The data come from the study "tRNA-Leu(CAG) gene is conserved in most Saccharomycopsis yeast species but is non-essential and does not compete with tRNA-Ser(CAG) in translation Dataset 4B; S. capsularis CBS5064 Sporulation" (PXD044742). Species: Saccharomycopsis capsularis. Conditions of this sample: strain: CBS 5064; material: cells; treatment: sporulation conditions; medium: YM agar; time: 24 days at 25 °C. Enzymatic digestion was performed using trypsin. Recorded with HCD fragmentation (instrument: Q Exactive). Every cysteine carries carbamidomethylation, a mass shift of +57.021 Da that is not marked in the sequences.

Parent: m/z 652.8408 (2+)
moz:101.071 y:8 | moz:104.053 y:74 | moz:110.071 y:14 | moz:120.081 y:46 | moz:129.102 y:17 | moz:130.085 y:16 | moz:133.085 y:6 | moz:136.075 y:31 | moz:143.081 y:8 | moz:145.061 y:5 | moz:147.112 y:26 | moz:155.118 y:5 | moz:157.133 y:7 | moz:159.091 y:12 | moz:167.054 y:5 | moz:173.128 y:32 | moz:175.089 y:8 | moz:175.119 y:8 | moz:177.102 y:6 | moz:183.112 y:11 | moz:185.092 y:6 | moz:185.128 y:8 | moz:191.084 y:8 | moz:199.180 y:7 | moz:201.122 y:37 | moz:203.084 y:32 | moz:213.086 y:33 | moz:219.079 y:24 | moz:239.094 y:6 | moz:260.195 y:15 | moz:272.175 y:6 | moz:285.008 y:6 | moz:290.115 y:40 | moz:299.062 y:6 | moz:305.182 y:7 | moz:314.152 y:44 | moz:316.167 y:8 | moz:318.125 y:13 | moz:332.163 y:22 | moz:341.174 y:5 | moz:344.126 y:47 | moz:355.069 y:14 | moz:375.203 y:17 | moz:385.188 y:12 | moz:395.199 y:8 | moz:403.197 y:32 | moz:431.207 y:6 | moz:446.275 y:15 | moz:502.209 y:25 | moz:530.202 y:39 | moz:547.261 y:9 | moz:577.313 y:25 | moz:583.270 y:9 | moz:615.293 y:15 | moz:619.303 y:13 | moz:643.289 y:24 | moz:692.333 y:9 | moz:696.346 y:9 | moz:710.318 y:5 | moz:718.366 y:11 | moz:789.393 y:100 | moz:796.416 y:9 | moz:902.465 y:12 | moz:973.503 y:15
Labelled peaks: 104.053 -> immonium M; 129.102 -> y1-18; 130.085 -> y1-17; 147.112 -> y1; 157.133 -> internal AI-28; 159.091 -> immonium W; 173.128 -> a2; 175.089 -> internal MA-28; 183.112 -> b2-18; 185.092 -> internal PD-28; 185.128 -> internal AI; 191.084 -> internal SM-28; 201.122 -> b2; 203.084 -> internal MA; 213.086 -> internal PD; 219.079 -> internal SM; 260.195 -> y2; 290.115 -> internal SMA; 314.152 -> b3-18; 316.167 -> internal MAI; 318.125 -> internal MW; 332.163 -> b3; 344.126 -> internal PDM; 375.203 -> a4; 385.188 -> b4-18; 395.199 -> y6^2+; 403.197 -> b4; 431.207 -> internal MWI; 446.275 -> y3; 530.202 -> internal PDMW; 577.313 -> y4; 643.289 -> internal PDMWI; 692.333 -> y5; 789.393 -> y6; 902.465 -> y7; 973.503 -> y8
Ranking:
#1 LSMAIPDMWIK: 0.99
PTMs: none | Molecular formula: C60H97N13O15S2 | Intensity explained: 74% | Protein match: 1,4-alpha-glucan-branching enzyme (DASC09_010600, A0AAV5QH05) | Residues: 434-444